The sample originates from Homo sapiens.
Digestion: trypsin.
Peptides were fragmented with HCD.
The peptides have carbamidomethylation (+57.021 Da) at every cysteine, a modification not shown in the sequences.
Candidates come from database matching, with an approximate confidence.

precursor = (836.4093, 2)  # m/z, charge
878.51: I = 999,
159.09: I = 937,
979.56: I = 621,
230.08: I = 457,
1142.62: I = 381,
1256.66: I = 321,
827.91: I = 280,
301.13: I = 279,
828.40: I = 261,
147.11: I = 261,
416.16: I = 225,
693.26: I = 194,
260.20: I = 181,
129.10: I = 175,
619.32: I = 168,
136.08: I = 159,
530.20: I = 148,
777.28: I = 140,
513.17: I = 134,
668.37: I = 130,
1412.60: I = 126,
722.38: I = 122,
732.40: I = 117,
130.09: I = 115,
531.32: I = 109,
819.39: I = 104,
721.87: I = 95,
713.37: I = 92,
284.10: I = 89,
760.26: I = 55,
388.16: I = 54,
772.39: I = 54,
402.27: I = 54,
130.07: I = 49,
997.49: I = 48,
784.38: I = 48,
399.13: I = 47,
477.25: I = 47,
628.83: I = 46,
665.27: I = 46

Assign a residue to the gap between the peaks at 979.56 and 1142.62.
They sit 163.06 apart, and that matches tyrosine (Y) (residue mass 163.06).

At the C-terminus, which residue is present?
Lysine, K.

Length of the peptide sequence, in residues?
The peptide has 14 residues.

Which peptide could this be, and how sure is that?
DNWNYTPLHEAAIK
Est. probability: 99%

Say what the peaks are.
129.10 -> y(1)-H2O+, 130.09 -> y(1)-NH3+, 136.08 -> imm(Y), 147.11 -> y(1)+, 159.09 -> imm(W), 230.08 -> b(2)+, 260.20 -> y(2)+, 301.13 -> int NW, 388.16 -> a(3)+, 399.13 -> b(3)-NH3+, 402.27 -> y(4)+, 416.16 -> b(3)+, 477.25 -> int PLHE, 513.17 -> b(4)-NH3+, 530.20 -> b(4)+, 531.32 -> y(5)+, 619.32 -> int PLHEAA, 628.83 -> y(11)++, 665.27 -> a(5)+, 668.37 -> y(6)+, 693.26 -> b(5)+, 713.37 -> y(12)-NH3++, 721.87 -> y(12)++, 722.38 -> y(12)++ M+1, 777.28 -> b(6)-NH3+, 827.91 -> p-NH3++, 878.51 -> y(8)+, 979.56 -> y(9)+, 1142.62 -> y(10)+, 1256.66 -> y(11)+, 1412.60 -> b(12)+

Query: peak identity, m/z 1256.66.
For m/z 1256.66, the assignment is y(11)+: the last 11 residues (NYTPLHEAAIK), charge 1+.

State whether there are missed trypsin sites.
Zero missed sites.